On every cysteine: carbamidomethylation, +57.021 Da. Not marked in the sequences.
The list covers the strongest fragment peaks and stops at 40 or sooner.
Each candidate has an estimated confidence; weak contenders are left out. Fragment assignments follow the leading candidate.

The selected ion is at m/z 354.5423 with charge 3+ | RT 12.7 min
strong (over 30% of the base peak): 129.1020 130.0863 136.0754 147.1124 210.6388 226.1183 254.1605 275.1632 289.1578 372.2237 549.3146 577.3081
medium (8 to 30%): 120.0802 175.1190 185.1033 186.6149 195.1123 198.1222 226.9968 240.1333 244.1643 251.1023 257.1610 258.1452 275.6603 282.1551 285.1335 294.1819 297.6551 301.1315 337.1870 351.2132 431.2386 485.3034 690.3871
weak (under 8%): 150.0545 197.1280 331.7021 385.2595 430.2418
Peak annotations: 147.11 is y1 +K | 372.22 is y3 +PQ | 186.61 is y3++ | 485.30 is y4 +L | 254.16 is b2 +PR | 351.21 is b3 +P | 577.31 is b5 +PE | 289.16 is b5++ | 690.39 is b6 +L | 129.10 is y1-H2O | 130.09 is y1-NH3 | 257.16 is y2-H2O | 258.15 is y2-NH3 | 431.24 is b4-NH3 | 337.19 is b6-NH3++ | 549.31 is a5 | 195.11 is internal PP | 198.12 is internal PQ-CO | 226.12 is internal PQ
Peptide: PRPPELPQK
ID confidence: 0.80
Precursor neutral mass: 1060.605 Da

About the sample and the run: Biological source: Homo sapiens. The protein sample was treated with trypsin for digestion. Instrument = Orbitrap Exploris 480; fragmentation = HCD.